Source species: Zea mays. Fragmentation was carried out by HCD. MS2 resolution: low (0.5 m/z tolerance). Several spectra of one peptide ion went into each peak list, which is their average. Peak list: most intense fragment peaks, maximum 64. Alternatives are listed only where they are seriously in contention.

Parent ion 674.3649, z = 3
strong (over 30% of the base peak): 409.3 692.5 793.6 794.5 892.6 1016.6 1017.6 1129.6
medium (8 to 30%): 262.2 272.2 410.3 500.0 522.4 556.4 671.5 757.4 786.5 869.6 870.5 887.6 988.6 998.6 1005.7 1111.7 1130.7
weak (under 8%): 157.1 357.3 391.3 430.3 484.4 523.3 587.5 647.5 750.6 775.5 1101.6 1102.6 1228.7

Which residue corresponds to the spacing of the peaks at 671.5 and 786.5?
Gap 115.0: aspartate (D), residue mass 115.0.

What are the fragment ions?
mz,ion
262.2,y2 +DK
409.3,y3 +F
522.4,y4 +I
692.5,y6 +GL
793.6,y7 +T
892.6,y8 +V
1005.7,y9 +L
556.4,b6
671.5,b7 +D
786.5,b8 +D
887.6,b9 +T
1016.6,b10 +E
1129.6,b11 +L
1228.7,b12 +V
750.6,b15++ +TGL
391.3,y3-H2O
775.5,y7-H2O
869.6,b9-H2O
998.6,b10-H2O
500.0,b10-H2O++
1111.7,b11-H2O
1101.6,a11
988.6,a10 or y9-NH3
410.3,y3 iso1
523.3,y4 iso1
794.5,y7 iso1
870.5,b9-H2O iso1
1017.6,b10 iso1
1130.7,b11 iso1

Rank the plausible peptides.
KLGGTVDDTELVTGLIFDK (confidence 0.99)

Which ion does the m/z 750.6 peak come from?
The signal at m/z 750.6 corresponds to b15++, namely the first 15 residues (KLGGTVDDTELVTGL), charge 2+.

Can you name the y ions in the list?
y2, y3, y4, y6, y7, y8 and y9.

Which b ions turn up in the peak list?
b6, b7, b8, b9, b10, b11, b12 and b15.